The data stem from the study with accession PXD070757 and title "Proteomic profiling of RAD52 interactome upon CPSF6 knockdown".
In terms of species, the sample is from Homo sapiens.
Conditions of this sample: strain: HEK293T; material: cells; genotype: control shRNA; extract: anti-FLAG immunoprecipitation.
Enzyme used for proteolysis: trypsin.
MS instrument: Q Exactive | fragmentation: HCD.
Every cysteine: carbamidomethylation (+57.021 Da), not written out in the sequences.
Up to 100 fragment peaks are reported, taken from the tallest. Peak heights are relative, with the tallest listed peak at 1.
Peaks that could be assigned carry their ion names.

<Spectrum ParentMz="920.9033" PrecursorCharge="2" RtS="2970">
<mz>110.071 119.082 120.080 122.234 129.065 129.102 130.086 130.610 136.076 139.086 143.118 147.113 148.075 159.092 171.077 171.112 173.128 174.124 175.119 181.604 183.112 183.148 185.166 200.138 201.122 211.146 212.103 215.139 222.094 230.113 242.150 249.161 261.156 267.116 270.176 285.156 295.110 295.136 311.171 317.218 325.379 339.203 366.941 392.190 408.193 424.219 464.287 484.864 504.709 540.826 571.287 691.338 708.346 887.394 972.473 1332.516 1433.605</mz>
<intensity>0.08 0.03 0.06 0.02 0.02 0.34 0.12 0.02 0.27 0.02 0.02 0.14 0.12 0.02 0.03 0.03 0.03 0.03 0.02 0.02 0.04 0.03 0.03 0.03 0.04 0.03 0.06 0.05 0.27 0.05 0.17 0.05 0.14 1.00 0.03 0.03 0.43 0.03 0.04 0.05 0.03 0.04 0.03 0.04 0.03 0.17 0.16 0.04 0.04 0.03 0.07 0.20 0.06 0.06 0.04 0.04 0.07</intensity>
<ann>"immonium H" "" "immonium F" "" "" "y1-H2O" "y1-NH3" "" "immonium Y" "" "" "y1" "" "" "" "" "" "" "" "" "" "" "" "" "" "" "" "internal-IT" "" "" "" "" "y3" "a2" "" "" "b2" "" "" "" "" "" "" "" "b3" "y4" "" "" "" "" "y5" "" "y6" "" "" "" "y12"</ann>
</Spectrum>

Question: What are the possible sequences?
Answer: MYITCAEYTHFYGGK
Certainty: confident

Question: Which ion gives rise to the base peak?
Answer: Assignment for m/z 267.116: a2, i.e. the first 2 residues (MY), charge 1+, minus CO.

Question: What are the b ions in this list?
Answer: b2 and b3.